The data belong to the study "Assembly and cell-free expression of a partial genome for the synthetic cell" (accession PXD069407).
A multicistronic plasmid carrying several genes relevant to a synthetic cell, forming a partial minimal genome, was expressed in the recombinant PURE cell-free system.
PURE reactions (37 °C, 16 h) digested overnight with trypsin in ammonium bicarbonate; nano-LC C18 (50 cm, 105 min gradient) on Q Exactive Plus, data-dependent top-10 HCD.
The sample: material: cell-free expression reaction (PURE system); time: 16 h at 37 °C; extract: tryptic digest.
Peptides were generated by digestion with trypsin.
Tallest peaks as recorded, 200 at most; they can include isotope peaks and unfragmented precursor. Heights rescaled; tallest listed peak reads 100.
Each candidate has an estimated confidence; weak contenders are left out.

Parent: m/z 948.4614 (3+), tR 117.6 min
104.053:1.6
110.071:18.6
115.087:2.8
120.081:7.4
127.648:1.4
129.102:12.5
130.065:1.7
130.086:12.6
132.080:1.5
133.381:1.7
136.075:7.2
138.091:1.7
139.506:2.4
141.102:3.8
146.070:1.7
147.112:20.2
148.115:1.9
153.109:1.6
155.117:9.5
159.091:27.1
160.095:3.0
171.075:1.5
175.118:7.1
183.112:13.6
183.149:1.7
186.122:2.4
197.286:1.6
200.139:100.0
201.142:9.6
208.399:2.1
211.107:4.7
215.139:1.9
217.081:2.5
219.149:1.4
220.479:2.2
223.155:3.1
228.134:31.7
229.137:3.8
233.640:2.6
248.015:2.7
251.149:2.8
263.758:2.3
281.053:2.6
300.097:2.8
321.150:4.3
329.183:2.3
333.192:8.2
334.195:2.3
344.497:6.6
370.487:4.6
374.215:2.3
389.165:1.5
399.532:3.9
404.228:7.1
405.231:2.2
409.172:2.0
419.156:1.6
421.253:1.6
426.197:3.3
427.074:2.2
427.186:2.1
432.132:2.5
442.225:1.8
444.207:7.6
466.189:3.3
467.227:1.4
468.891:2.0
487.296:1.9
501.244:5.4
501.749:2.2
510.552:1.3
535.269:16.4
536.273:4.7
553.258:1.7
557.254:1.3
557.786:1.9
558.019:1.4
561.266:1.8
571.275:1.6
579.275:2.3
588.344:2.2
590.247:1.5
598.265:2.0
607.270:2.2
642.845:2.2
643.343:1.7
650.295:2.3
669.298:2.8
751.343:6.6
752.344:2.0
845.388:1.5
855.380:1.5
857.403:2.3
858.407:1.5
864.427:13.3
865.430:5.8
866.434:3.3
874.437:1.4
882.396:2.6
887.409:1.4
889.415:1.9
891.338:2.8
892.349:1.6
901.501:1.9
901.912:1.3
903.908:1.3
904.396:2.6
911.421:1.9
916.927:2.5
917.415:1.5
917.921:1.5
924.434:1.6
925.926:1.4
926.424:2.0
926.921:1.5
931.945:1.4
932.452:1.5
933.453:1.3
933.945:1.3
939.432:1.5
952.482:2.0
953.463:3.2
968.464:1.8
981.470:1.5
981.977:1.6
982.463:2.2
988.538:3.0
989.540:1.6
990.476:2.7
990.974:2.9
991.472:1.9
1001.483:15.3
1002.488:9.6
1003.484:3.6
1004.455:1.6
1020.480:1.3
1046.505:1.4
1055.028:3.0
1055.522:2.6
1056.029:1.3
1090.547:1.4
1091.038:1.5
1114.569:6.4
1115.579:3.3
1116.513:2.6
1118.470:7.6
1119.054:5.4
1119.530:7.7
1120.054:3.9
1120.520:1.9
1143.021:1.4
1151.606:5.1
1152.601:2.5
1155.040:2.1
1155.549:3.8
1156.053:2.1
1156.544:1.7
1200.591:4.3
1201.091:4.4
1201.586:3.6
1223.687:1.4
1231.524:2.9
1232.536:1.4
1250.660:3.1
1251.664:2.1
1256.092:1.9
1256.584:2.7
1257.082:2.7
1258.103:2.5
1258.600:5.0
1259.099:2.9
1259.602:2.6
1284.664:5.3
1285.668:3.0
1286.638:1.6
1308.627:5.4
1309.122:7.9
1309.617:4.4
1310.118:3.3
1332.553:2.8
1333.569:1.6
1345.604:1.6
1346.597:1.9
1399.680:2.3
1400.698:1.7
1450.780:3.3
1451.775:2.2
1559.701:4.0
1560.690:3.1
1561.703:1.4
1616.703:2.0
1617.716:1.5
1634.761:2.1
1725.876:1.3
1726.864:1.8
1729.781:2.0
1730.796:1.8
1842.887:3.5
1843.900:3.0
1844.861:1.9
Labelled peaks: y1+ +K = 147.11 | y2+ +W = 333.19 | y3+ +A = 404.23 | y4+ +M = 535.27 | y5+ +D = 650.30 | y6+ +T = 751.34 | y7+ +I = 864.43 | y8+ +H = 1001.48 | y8++ = 501.24 | y9+ +L = 1114.57 | y9++ = 557.79 | y11+ +GL = 1284.66 | y11++ = 642.85 | y12+ +D = 1399.68 | y16+ = 1725.88 | y17++ +D[Cation:Na] = 931.95 | y19++ +FV = 1055.03 | y20++ +A = 1090.55 | y21++ +G = 1119.05 | y22++ +Y = 1200.59 | y23++ +D = 1258.10 | y24++ +T = 1308.63 | b2+ +NL = 228.13 | b3+ +T = 329.18 | b4+ +D = 444.21 | b5+ +Y = 607.27 | b8+ +GAF = 882.40 | b9+ +V = 981.47 | b10+ +D[Cation:Na] = 1118.47 | b13+ +LGG = 1345.60 | b15+ +VD = 1559.70 | b16+ +G = 1616.70 | b17+ +L = 1729.78 | b18+ +L = 1842.89 | b19++ +H = 990.48 | b22++ +ITD = 1155.04 | b24++ +MA = 1256.09 | y1-H2O+ = 129.10 | y1-NH3+ = 130.09 | y19-NH3++ = 1046.51 | b2-NH3+ = 211.11 | b4-H2O+ = 426.20 | b4-NH3+ = 427.19 | b5-NH3+ = 590.25 | a2+ = 200.14 | a5+ = 579.28 | int. LT = 215.14 | int. TD = 217.08 | int. LH-CO = 223.16 | int. LH = 251.15 | int. MAW = 389.17 | int. TDMA = 419.16 | int. GLLH = 421.25 | int. HITD = 467.23 | Imm-M = 104.05 | Imm-H = 110.07 | Imm-F = 120.08 | Imm-Y = 136.08 | Imm-W = 159.09 | y1+ iso1 = 148.12 | Imm-W iso1 = 160.10 | a2+ iso1 = 201.14 | b2+ iso1 = 229.14 | y2+ iso1 = 334.20 | y3+ iso1 = 405.23 | y8++ iso1 = 501.75 | y4+ iso1 = 536.27 | y11++ iso1 = 643.34 | y6+ iso1 = 752.34 | y7+ iso1 = 865.43 | y7+ iso2 = 866.43 | y17++ iso1 = 932.45 | b19++ iso1 = 990.97 | b19++ iso2 = 991.47 | y8+ iso1 = 1002.49 | y8+ iso2 = 1003.48 | y19++ iso1 = 1055.52 | y19++ iso2 = 1056.03 | y9+ iso1 = 1115.58 | b22++ iso1 = 1155.55 | b22++ iso2 = 1156.05 | y22++ iso1 = 1201.09 | y22++ iso2 = 1201.59 | b24++ iso1 = 1256.58 | b24++ iso2 = 1257.08 | y23++ iso1 = 1258.60 | y23++ iso2 = 1259.10 | y23++ iso3 = 1259.60 | y11+ iso1 = 1285.67 | y24++ iso1 = 1309.12 | y24++ iso2 = 1309.62 | y24++ iso3 = 1310.12 | b13+ iso1 = 1346.60 | b16+ iso1 = 1617.72 | b17+ iso1 = 1730.80 | b18+ iso1 = 1843.90
Shortlist:
1. NLTDYGAFVDLGGVDGLLHITDMAWK with a sodium ion in place of a proton (+21.982 Da) (unlocalised) (highly likely)